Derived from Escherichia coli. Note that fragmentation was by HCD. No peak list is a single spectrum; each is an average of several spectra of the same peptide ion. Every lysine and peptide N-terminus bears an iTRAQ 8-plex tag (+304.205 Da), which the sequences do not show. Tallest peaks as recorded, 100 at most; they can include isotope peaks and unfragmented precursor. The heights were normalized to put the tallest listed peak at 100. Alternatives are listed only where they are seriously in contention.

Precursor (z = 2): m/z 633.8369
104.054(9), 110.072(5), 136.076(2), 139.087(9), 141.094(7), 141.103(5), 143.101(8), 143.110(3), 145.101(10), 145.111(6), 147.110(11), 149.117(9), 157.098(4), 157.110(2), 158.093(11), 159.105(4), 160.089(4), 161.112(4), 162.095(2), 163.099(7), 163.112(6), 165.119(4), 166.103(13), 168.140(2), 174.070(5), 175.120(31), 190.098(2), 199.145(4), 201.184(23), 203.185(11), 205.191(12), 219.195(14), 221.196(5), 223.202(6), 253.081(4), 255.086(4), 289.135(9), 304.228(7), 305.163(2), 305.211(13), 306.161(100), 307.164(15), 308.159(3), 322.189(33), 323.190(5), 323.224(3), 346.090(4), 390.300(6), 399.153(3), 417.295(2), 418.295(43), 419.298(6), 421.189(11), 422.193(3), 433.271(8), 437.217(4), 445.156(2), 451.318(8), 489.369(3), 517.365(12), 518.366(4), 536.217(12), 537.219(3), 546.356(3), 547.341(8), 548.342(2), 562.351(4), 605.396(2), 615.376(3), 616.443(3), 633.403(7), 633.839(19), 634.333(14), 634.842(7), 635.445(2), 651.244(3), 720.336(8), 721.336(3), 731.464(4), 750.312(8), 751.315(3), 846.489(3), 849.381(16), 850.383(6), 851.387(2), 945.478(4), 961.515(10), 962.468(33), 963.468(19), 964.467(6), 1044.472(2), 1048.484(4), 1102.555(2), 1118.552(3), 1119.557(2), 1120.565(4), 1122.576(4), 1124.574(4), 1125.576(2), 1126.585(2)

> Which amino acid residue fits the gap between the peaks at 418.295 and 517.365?
Measured gap 99.070 versus residue mass 99.068: a match to valine (V).

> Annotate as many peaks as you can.
ion	m/z
y1	175.12
y2	306.16
y3	421.19
y4	536.22
y5	651.24
y6	750.31
y7	849.38
b1	418.30
b2	517.37
b4	731.46
b5	846.49
b6	961.52
y1-H2O	157.11
y1-NH3	158.09
y2-NH3	289.14
a1	390.30
a2	489.37
precursor 2+	633.84
int(VV)	199.15
int(DDD)	346.09
int(VDDD)	445.16
imm. M	104.05
whole tag	305.21
y2 M+1	307.16
b1 M+1	419.30
y3 M+1	422.19
b2 M+1	518.37
y4 M+1	537.22
precursor 2+ M+1	634.33
precursor 2+ M+2	634.84
y6 M+1	751.32
y7 M+1	850.38
y7 M+2	851.39

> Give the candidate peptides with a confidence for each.
LVVDDDMR
How sure: 99%

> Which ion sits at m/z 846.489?
Ion b5 is the peak at m/z 846.489: the first 5 residues (LVVDD), charge 1+.

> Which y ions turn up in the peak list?
y1, y2, y3, y4, y5, y6 and y7.

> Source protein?
DNA-binding dual transcriptional regulator OmpR (ompR, P0AA16), residues 8 to 15.

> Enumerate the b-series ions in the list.
b1, b2, b4, b5 and b6.